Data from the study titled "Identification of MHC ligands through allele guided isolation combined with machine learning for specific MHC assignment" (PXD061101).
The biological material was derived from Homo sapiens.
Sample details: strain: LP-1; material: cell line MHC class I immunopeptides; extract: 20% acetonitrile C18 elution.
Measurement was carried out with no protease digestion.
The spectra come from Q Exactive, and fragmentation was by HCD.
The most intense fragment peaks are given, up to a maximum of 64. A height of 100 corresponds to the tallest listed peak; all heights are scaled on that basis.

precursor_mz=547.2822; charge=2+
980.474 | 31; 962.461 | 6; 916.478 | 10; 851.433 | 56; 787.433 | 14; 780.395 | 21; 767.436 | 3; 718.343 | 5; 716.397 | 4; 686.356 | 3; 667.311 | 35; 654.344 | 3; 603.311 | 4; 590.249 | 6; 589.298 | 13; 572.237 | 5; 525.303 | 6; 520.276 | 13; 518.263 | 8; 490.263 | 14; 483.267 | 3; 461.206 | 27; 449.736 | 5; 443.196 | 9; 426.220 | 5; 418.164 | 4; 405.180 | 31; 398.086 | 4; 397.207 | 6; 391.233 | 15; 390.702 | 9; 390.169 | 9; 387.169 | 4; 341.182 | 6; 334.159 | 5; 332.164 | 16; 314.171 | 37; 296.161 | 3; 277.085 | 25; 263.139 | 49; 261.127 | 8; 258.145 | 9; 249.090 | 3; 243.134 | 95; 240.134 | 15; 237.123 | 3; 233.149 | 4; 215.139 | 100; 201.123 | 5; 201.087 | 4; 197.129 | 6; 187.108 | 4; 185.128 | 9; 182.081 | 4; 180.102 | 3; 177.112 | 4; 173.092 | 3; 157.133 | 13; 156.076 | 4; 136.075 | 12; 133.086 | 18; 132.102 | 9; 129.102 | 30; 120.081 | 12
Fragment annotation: {"y2 +PF": 263.139, "y3 +K": 391.233, "y4 +E": 520.276, "y5 +M[+15.9949]": 667.311, "y5++": 334.159, "y6 +L": 780.395, "y6++": 390.702, "y7 +A": 851.433, "y7++": 426.220, "y8 +E": 980.474, "b2 +IE": 243.134, "b3 +A": 314.171, "y5-CH4SO": 603.311, "y6-CH4SO": 716.397, "y7-CH4SO": 787.433, "y8-CH4SO": 916.478, "y8-H2O": 962.461, "b3-H2O": 296.161, "a2": 215.139, "internal AL-CO": 157.133, "internal EA-CO": 173.092, "internal AL": 185.128, "internal EA": 201.087, "internal EK-H2O": 240.134, "internal M[+15.9949]E-CO": 249.090, "internal EK": 258.145, "internal LM[+15.9949]": 261.127, "internal M[+15.9949]E": 277.085, "internal ALM[+15.9949]": 332.164, "internal M[+15.9949]EK-H2O": 387.169, "internal LM[+15.9949]E": 390.169, "internal M[+15.9949]EK": 405.180, "internal EALM[+15.9949]": 461.206, "internal LM[+15.9949]EK": 518.263, "imm F": 120.081}
Peptide: IEALM[+15.9949]EKPF (99%)
Chemical formula: C50H80N10O15S | Theoretical neutral mass: 1092.5525 Da | Share of listed intensity explained: 78% | Bonds covered: 7 of 8 | Observed mass: 1092.550 Da | Order not shown by the fragments: P8-F9